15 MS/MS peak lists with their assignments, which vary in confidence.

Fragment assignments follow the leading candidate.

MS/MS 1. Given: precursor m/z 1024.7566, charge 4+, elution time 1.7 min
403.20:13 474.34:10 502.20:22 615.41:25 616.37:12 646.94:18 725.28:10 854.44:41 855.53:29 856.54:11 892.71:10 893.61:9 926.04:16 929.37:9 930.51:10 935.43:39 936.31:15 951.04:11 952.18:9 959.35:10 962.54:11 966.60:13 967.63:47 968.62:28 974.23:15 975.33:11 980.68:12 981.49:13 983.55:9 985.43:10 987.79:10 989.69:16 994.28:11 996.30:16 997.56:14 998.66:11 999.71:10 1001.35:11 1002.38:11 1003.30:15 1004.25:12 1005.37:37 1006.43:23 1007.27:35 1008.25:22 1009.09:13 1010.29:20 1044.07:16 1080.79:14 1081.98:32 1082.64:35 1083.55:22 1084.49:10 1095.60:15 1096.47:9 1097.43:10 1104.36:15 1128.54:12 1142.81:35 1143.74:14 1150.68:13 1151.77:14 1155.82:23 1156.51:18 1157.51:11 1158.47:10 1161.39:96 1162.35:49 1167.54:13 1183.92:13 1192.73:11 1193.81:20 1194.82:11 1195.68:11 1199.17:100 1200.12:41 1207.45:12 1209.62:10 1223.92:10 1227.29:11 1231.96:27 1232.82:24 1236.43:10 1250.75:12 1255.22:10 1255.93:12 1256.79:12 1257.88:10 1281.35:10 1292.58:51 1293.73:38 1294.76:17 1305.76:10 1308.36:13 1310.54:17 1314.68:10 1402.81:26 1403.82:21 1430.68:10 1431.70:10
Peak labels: 854.44 y8 | 1082.64 y10 +DL | 1292.58 y12 +PI | 1250.75 y22++ | 1161.39 y31+++ | 1199.17 y32+++ +I | 403.20 b4 | 502.20 b5 +V | 615.41 b6 +I | 959.35 b10 | 935.43 b25+++ | 967.63 y9 or b18++ | 1081.98 y19++ or b20++ | 1150.68 b21++ or y20++ | 1402.81 b25++ or y13-H2O | 616.37 b6 isotope | 855.53 y8 isotope | 1083.55 y10 isotope | 1293.73 y12 isotope
Possible identities:
- APYAVIGDATEEQ(deam)HLSLHDNHFDNQPIDLPLDVLLGK (40%)
- APYAVIGDATEEQHLSLHDNHFDNQPIDLPLDVLLGK at M+1 (25%)
- APYAVIGDATEEQHLSLHDN(deam)HFDNQPIDLPLDVLLGK (20%)

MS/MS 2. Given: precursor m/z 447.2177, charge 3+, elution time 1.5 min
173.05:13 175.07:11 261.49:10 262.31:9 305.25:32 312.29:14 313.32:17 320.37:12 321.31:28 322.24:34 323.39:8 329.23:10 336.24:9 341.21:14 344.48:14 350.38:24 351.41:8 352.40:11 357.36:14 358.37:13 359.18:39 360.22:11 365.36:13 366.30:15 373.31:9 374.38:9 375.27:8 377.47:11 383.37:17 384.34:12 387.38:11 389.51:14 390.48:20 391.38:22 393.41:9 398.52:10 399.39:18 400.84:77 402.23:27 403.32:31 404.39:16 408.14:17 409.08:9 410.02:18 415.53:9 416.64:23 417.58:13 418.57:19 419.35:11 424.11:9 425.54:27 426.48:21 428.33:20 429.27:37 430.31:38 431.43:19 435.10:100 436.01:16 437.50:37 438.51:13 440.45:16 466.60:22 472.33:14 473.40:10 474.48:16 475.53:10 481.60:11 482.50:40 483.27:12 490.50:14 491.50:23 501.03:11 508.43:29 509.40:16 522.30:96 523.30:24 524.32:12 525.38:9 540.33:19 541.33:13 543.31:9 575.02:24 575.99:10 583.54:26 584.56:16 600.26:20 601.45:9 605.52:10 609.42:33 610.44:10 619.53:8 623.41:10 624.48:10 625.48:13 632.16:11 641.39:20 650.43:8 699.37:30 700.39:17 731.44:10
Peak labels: 175.07 y1 +R | 322.24 y2 +F | 540.33 y3 +W(diox) | 641.39 y4 +T | 399.39 y6++ +GV | 435.10 y7++ +A | 491.50 y8++ +L | 173.05 b2 +DG | 359.18 b3 +W | 472.33 b4 +L | 543.31 b5 +A | 600.26 b6 +G | 699.37 b7 +V | 350.38 b7++ | 400.84 b8++ +T | 522.30 y3-H2O | 360.22 b3 isotope | 523.30 y3-H2O isotope | 601.45 b6 isotope | 700.39 b7 isotope
Possible identities:
- DGWLAGVTW(diox)FR (90%)
Modified residues: dioxidation on W9 | Explained intensity: 32%

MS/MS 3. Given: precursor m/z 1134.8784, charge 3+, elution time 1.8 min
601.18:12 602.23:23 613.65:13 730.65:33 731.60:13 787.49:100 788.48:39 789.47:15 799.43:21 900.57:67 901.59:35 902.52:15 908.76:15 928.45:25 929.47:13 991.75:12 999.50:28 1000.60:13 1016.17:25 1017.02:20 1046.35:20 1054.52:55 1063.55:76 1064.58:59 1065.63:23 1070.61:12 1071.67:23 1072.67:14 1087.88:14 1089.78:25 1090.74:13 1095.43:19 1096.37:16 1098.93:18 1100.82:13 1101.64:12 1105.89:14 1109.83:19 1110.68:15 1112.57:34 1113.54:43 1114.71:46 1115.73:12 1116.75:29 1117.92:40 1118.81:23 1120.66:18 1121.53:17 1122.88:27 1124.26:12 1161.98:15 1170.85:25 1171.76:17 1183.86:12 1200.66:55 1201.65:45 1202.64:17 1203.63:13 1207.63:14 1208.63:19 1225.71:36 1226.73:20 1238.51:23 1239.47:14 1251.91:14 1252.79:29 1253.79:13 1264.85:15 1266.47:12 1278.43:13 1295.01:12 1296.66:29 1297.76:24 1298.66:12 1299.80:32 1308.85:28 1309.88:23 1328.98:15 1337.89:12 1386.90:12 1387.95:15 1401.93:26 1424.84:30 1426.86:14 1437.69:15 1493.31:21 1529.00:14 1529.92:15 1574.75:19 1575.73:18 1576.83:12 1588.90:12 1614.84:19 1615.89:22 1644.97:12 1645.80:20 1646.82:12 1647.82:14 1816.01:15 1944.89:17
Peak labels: 787.49 y8 | 900.57 y9 +L | 1063.55 y10 +Y | 1200.66 y11 +H | 1299.80 y12 +V | 1574.75 y14 +DC(cam) | 1645.80 y15 +A | 1816.01 y17 +GL | 908.76 y17++ | 1089.78 y20++ +AQY | 1238.51 y23++ +ALL | 1387.95 y26++ +AVE | 799.43 b7 | 928.45 b8 +E | 999.50 b9 +A | 1112.57 b10 +L | 1225.71 b11 +L | 613.65 b11++ | 1296.66 b12 +A | 1424.84 b13 +Q | 1170.85 b21++ | 1308.85 b23++ +YL | 1493.31 b27++ | 1529.00 b28++ +A | 1614.84 b30++ +GD | 1207.63 b11-H2O | 1208.63 b11-NH3 | 730.65 y7 or y13++ | 788.48 y8 isotope | 901.59 y9 isotope | 929.47 b8 isotope | 1000.60 b9 isotope | 1064.58 y10 isotope | 1201.65 y11 isotope | 1226.73 b11 isotope | 1297.76 b12 isotope | 1575.73 y14 isotope | 1646.82 y15 isotope
Possible identities:
- (fo)-AEDREAVEALLAQYGLADC(cam)VHYLGQALAGDR (35%)

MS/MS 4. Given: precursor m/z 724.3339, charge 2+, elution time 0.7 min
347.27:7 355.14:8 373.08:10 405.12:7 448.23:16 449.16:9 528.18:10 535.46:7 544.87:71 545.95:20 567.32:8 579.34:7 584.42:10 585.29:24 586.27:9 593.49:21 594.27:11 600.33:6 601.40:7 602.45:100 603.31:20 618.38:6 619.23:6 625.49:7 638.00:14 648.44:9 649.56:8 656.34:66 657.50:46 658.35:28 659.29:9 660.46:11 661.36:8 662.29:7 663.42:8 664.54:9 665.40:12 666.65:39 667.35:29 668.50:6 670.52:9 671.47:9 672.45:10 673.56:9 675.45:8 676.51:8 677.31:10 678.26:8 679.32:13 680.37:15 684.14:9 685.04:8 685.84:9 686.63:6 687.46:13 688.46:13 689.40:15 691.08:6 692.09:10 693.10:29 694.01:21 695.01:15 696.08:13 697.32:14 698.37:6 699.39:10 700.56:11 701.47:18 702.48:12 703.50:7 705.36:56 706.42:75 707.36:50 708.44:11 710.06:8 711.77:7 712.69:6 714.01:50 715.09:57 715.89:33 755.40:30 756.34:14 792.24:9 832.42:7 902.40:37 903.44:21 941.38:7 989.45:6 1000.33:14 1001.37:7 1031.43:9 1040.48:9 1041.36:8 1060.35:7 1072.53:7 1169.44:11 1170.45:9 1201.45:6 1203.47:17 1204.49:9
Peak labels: 347.27 y3 +SLK | 448.23 y4 +T | 585.29 y5 +H | 656.34 y6 +A | 755.40 y7 +V | 902.40 y8 +F | 1031.43 y9 +E | 544.87 y10++ +G | 1203.47 y11 +N(deam) | 602.45 y11++ | 666.65 y12++ +E | 693.10 b6 | 792.24 b7 +V | 1000.33 b9 +AH | 567.32 y5-H2O | 528.18 b5-H2O | 715.09 precursor-H2O++ | 586.27 y5 isotope | 756.34 y7 isotope | 903.44 y8 isotope | 1001.37 b9 isotope | 1204.49 y11 isotope
Possible identities:
- DEN(deam)GEFVAHTSLK (98%)
Modified residues: deamidation on N3 | Explained intensity: 36%

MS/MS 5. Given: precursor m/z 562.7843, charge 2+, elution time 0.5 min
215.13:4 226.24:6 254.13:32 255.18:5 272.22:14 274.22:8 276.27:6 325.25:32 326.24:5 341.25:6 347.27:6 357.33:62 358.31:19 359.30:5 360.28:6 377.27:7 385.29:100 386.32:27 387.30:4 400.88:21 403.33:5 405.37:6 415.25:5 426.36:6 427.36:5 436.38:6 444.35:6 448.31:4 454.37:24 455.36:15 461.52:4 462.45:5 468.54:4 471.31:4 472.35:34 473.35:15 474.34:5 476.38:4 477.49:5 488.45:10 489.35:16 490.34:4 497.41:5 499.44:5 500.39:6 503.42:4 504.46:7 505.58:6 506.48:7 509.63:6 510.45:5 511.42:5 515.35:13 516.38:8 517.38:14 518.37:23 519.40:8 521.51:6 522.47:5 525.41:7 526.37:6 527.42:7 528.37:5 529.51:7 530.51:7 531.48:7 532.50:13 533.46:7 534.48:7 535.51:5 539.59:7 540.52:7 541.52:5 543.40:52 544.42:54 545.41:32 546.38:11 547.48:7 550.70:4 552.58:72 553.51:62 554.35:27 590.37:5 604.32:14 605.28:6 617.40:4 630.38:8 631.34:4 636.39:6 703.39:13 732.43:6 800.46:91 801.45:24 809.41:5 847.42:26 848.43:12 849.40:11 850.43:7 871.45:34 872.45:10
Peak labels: 360.28 y3 +QGR | 489.35 y4 +E | 604.32 y5 +D | 703.39 y6 +V | 800.46 y7 +P | 400.88 y7++ | 871.45 y8 +A | 254.13 b2 +(+26)-LN | 325.25 b3 +A | 636.39 b6 +PVD | 215.13 y2-NH3 | 471.31 y4-H2O | 503.42 b5-H2O | 226.24 a2 | 490.34 y4 isotope | 605.28 y5 isotope | 801.45 y7 isotope | 872.45 y8 isotope
Possible identities:
- (+26)-LNAPVDEQGR (75%)

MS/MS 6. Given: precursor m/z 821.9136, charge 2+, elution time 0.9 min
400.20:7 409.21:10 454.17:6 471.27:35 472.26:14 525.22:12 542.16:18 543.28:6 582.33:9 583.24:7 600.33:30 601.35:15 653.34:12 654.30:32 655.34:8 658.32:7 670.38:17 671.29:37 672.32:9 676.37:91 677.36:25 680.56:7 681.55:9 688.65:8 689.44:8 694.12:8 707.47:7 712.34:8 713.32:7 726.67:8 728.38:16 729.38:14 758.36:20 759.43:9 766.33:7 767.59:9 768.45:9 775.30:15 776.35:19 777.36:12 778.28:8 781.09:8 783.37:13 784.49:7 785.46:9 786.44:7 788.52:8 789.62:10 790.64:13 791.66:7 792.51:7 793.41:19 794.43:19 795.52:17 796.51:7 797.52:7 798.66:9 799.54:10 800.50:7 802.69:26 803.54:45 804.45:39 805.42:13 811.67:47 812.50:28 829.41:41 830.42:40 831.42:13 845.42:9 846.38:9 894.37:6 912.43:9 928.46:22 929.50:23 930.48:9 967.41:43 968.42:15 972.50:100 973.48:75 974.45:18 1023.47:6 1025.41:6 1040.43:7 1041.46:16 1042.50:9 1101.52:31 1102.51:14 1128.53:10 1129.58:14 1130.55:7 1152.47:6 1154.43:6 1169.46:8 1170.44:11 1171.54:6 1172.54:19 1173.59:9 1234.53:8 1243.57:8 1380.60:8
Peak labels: 409.21 y3 +FSR | 676.37 y6 +PGL | 804.45 y7 +Q | 972.50 y9 +PA | 1101.52 y10 +Q(deam) | 1172.54 y11 +A | 1243.57 y12 +A | 707.47 y14++ +VA | 400.20 b4 | 471.27 b5 +A | 542.16 b6 +A | 671.29 b7 +Q(deam) | 768.45 b8 +P | 967.41 b10 +AQ | 1234.53 b13 +PGL | 658.32 y6-H2O | 454.17 b5-NH3 | 525.22 b6-NH3 | 653.34 b7-H2O | 654.30 b7-NH3 | 472.26 b5 isotope | 543.28 b6 isotope | 655.34 b7-NH3 isotope | 672.32 b7 isotope | 677.36 y6 isotope | 805.42 y7 isotope | 968.42 b10 isotope | 973.48 y9 isotope | 1102.51 y10 isotope | 1173.59 y11 isotope
Possible identities:
- DNVAAAQ(deam)PAQPGLFSR (95%)
Modified residues: deamidation on Q7 | Explained intensity: 44%

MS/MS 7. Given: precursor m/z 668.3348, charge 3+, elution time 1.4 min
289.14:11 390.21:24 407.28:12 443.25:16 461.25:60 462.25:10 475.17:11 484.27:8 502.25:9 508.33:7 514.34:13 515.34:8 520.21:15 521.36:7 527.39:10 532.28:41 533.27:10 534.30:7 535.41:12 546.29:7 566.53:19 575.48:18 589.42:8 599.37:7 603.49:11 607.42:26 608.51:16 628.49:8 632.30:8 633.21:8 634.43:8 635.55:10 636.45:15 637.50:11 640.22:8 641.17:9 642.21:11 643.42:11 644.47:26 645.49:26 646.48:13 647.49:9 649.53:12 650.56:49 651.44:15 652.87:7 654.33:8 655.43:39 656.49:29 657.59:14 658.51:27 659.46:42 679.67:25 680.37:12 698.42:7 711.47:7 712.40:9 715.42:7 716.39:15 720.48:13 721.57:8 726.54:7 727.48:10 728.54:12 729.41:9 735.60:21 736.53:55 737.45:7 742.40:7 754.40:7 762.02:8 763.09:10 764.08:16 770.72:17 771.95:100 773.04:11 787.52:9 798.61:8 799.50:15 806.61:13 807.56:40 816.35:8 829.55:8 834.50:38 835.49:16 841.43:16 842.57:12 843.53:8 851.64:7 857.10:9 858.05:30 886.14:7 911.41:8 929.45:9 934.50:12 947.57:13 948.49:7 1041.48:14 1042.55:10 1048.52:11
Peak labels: -
Possible identities: unassigned

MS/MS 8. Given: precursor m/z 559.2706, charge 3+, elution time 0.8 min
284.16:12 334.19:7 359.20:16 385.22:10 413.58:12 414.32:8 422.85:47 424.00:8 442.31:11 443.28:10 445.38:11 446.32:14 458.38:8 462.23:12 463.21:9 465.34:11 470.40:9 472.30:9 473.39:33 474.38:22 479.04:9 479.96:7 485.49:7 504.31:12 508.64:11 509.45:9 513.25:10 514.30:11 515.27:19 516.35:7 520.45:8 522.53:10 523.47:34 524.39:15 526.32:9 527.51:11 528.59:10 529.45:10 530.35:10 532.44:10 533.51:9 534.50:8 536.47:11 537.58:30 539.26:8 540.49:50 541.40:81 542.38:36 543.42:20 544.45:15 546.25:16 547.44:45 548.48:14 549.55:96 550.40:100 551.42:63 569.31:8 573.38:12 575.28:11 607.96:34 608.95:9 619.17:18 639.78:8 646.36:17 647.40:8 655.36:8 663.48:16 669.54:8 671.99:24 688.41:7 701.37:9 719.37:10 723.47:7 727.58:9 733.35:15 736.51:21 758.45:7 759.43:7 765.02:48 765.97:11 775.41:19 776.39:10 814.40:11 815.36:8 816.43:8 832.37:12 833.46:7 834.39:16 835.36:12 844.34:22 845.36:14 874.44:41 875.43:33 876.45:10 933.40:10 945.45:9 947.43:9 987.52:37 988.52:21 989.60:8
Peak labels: 284.16 y2 +HK | 619.17 y5 +GYD | 844.34 y7 +PQ | 422.85 y7++ | 607.96 y11++ | 671.99 y12++ +Q | 736.51 y13++ +Q(deam) | 765.02 y14++ +G | 334.19 b3 +FGQ(deam) | 462.23 b4 +Q | 575.28 b5 +L | 719.37 b7 +GS | 832.37 b8 +L | 465.34 b9++ +P | 529.45 b10++ +Q | 520.45 b10-H2O++ | 833.46 b8 isotope | 845.36 y7 isotope
Possible identities:
- FGQ(deam)QLGSLPQGYDHK (85%)
- FGQQ(deam)LGSLPQGYDHK (10%)
These differ only in where the modification sits.
Modified residues: deamidation on Q3 | Explained intensity: 19%

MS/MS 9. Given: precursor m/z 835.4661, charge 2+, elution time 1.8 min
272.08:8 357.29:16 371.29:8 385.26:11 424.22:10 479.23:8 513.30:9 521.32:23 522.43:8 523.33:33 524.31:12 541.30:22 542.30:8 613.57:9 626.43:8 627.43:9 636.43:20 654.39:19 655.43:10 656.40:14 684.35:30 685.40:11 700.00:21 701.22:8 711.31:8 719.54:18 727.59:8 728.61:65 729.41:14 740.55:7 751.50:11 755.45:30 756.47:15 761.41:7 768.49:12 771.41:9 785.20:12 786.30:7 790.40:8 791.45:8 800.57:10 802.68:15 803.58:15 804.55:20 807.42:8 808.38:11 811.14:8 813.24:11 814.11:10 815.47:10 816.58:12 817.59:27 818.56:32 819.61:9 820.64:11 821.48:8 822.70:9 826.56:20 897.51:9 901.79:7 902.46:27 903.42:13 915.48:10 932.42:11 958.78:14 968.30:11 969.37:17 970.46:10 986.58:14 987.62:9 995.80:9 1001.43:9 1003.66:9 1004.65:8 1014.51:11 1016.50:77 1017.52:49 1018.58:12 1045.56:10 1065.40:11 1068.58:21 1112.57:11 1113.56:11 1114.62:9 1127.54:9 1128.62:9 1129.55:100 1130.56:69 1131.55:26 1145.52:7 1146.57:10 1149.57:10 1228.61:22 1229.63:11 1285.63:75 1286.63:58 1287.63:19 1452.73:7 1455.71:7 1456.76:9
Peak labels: 521.32 y4 | 684.35 y5 +Y | 755.45 y6 +A | 902.46 y7 +F | 1016.50 y8 +N | 1129.55 y9 +I | 1228.61 y10 +V | 1285.63 y11 +G | 700.00 y12++ +I | 1455.71 y13 +G | 728.61 y13++ | 272.08 b3 +TLG | 385.26 b4 +I | 541.30 b6 +GV | 654.39 b7 +I | 768.49 b8 +N | 915.48 b9 +F | 986.58 b10 +A | 1149.57 b11 +Y | 1452.73 b13 +W(kyn)L | 1112.57 y9-NH3 | 424.22 b5-H2O | 523.33 b6-H2O | 636.43 b7-H2O | 897.51 b9-H2O | 357.29 a4 | 513.30 a6 | 626.43 a7 | 740.55 a8 | 826.56 precursor-H2O++ | 522.43 y4 isotope | 524.31 b6-H2O isotope | 542.30 b6 isotope | 655.43 b7 isotope | 685.40 y5 isotope | 756.47 y6 isotope | 903.42 y7 isotope | 987.62 b10 isotope | 1017.52 y8 isotope | 1130.56 y9 isotope | 1229.63 y10 isotope | 1286.63 y11 isotope
Possible identities:
- TLGIGVINFAYW(kyn)LAK (85%)
Modified residues: oxidation to kynurenine on W12 | Explained intensity: 60%

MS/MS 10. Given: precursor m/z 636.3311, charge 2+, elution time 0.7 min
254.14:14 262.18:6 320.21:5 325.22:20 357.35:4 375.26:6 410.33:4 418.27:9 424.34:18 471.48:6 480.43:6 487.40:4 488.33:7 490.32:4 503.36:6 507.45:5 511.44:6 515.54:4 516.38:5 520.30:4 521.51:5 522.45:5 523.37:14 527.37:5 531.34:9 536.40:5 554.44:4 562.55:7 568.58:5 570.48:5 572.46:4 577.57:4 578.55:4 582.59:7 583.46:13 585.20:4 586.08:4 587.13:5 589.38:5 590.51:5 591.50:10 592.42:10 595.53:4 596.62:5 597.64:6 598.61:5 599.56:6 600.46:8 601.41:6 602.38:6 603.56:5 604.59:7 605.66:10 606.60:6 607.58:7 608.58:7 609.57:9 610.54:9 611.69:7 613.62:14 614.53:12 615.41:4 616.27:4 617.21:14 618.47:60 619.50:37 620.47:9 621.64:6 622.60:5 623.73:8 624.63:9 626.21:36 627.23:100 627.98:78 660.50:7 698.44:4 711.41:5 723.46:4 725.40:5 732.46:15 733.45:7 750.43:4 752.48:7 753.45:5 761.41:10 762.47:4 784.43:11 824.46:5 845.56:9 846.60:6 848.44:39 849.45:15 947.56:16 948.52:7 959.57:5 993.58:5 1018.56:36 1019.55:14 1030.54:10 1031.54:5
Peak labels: 418.27 y4 | 531.34 y5 +L | 761.41 y7 +TE | 848.44 y8 +S | 947.56 y9 +V | 1018.56 y10 +A | 254.14 b2 +(+26)-VQ | 325.22 b3 +A | 424.34 b4 +V | 723.46 b7-H2O | 627.23 precursor-H2O++ | 762.47 y7 isotope | 849.45 y8 isotope | 948.52 y9 isotope | 1019.55 y10 isotope
Possible identities:
- (+26)-VQAVSTELGGER (80%)

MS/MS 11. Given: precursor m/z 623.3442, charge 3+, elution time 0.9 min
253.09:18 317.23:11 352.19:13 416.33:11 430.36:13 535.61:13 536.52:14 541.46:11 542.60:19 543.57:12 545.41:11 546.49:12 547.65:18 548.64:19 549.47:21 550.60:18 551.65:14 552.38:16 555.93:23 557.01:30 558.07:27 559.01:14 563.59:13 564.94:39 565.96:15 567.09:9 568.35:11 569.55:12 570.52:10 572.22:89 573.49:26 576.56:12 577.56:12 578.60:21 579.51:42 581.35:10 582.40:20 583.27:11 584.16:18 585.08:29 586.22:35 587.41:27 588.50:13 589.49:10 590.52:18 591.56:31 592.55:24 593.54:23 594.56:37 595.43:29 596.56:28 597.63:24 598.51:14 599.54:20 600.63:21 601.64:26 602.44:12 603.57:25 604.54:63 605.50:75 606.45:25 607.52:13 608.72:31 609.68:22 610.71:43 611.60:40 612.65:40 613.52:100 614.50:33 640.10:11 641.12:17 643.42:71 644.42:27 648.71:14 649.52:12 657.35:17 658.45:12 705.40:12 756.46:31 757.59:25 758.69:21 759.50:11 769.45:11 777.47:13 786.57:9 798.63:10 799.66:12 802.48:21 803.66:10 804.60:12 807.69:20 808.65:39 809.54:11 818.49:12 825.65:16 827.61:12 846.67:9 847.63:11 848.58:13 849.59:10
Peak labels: -
Possible identities: no reliable match

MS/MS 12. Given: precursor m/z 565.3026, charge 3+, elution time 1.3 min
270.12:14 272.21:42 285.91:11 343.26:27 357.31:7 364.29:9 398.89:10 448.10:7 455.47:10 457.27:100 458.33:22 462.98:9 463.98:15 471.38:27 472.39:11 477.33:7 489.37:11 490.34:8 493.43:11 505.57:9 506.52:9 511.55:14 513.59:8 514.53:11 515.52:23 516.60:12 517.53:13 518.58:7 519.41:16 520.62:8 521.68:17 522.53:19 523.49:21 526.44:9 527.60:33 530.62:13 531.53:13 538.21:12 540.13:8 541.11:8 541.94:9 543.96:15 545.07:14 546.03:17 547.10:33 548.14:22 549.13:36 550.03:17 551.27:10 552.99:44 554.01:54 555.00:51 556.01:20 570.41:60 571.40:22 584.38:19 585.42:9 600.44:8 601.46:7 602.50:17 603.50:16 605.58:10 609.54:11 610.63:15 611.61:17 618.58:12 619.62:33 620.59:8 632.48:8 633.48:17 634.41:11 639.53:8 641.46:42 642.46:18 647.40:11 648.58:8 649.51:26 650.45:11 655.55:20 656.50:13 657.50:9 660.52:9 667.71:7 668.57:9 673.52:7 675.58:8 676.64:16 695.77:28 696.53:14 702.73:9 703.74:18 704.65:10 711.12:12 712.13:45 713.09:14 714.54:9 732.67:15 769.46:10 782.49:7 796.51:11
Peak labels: 272.21 y2 +PR | 343.26 y3 +A | 457.27 y4 +N | 570.41 y5 +I | 641.46 y6 +A | 769.46 y7 +Q | 523.49 y9++ +M(ox)E | 714.54 y13++ | 493.43 b4 | 649.51 b6 +GV | 796.51 b7 +M(ox) | 398.89 b7++ | 527.60 b9++ +EQ | 619.62 b11++ +AI | 676.64 b12++ +N | 712.13 b13++ +A | 554.01 b10-H2O++ | 458.33 y4 isotope | 571.40 y5 isotope | 642.46 y6 isotope | 650.45 b6 isotope
Possible identities:
- LH(ox)ILGVM(ox)EQAINAPR (65%)

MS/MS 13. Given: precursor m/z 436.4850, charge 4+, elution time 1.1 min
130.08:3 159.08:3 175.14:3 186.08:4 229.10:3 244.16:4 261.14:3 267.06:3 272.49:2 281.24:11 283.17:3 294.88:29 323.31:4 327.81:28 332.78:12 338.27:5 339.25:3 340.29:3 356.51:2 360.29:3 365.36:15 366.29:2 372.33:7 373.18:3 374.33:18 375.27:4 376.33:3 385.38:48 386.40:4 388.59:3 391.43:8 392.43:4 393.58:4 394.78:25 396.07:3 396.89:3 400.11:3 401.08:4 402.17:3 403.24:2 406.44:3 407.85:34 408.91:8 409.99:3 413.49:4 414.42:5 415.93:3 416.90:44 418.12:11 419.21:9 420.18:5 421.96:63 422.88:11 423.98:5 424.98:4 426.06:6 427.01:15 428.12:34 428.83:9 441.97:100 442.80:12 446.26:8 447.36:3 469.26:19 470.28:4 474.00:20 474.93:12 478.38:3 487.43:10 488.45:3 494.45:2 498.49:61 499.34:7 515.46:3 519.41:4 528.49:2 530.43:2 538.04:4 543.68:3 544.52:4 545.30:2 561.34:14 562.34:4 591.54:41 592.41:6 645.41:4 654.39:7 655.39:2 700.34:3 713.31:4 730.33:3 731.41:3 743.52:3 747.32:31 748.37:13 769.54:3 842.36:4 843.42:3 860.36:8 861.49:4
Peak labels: 244.16 y2 +PK | 372.33 y3 +Q | 469.26 y4 +P | 654.39 y6 +GK | 327.81 y6++ | 769.54 y7 +D | 385.38 y7++ | 441.97 y8++ +I | 294.88 y8+++ | 498.49 y9++ +I | 332.78 y9+++ | 591.54 y10++ +W | 394.78 y10+++ | 261.14 b2 +IF | 446.26 b4 +NA | 561.34 b5 +D | 281.24 b5++ | 747.32 b6 +W | 374.33 b6++ | 860.36 b7 +I | 487.43 b8++ +I | 428.12 b4-H2O | 421.96 b7-H2O++ | 159.08 immonium W | 470.28 y4 isotope | 562.34 b5 isotope | 655.39 y6 isotope | 748.37 b6 isotope | 861.49 b7 isotope
Possible identities:
- IFNADWIIDGKPQPK at M+1 (99%)
Modified residues: none | Explained intensity: 60%

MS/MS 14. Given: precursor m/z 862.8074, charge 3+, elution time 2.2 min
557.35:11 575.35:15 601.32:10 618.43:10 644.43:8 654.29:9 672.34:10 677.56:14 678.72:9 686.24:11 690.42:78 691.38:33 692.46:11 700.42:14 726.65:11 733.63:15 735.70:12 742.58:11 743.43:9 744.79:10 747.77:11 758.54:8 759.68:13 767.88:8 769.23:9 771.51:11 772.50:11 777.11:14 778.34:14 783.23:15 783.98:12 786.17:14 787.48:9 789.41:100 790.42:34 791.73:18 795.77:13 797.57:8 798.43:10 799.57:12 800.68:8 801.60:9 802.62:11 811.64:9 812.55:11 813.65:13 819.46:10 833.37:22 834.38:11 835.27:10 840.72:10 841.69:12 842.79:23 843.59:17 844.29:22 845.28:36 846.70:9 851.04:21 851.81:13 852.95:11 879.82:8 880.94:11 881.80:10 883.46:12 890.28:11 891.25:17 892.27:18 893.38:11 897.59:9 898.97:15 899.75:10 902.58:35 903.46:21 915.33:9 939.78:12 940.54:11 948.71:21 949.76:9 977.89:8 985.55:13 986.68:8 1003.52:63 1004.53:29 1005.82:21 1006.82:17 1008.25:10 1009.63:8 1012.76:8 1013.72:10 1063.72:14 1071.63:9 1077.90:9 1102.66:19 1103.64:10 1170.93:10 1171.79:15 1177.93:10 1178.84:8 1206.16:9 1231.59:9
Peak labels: 575.35 y5 | 690.42 y6 +D | 789.41 y7 +V | 902.58 y8 +L | 1003.52 y9 +T | 1102.66 y10 +V | 1231.59 y11 +E | 801.60 y14++ +LEQ | 812.55 b7 | 742.58 b13++ | 948.71 b17++ | 1063.72 b19++ +DD | 1206.16 b22++ +TLA | 557.35 y5-H2O | 985.55 y9-H2O | 691.38 y6 isotope | 790.42 y7 isotope | 903.46 y8 isotope | 986.68 y9-H2O isotope | 1004.53 y9 isotope | 1103.64 y10 isotope
Possible identities:
- QKLTDLIATLEQEVTLVDDTLAR at M+1 (99%)
Modified residues: none | Explained intensity: 37%

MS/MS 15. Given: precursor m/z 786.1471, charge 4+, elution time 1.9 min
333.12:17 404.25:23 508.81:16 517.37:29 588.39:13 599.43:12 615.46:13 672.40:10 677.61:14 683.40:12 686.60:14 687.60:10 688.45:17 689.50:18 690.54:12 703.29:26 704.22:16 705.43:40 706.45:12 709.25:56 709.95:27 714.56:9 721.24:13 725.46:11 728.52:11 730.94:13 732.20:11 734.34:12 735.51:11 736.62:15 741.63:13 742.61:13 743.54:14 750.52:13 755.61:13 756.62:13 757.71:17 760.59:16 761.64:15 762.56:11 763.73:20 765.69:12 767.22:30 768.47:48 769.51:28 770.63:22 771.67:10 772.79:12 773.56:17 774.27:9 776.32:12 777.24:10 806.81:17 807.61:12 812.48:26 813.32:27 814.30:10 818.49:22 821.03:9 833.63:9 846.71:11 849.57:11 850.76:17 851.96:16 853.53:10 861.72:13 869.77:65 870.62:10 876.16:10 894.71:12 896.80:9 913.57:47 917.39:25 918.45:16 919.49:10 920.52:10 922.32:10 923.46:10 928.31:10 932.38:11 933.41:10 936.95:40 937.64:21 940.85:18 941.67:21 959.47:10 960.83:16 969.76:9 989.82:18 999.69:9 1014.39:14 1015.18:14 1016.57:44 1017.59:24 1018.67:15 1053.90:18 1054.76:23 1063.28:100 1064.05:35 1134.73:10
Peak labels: 404.25 y4 | 517.37 y5 +L | 588.39 y6 +A | 689.50 y7 +T | 1063.28 y20++ | 709.25 y20+++ | 705.43 b6 | 917.39 b8 +PD | 1016.57 b9 +V | 1134.73 b20++ | 672.40 y7-NH3 | 706.45 b6 isotope | 918.45 b8 isotope | 1017.59 b9 isotope
Possible identities:
- C(cam)NVAFLPDVPFPDTLHLESDLATALAASR at M+1 (99%)
Modified residues: carbamidomethylation on C1 | Explained intensity: 23%

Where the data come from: The study profiles the proteome of Salmonella enterica serovar Typhimurium cells infected with the giant phage SPN3US. It compares them with an uninfected culture at 20 minutes post infection. Each sample's gel lane was cut into six slices that were analysed separately. The protein sample was treated with trypsin for digestion. The peptides were measured on LTQ Orbitrap Velos. MS2 resolution: low (0.5 m/z tolerance).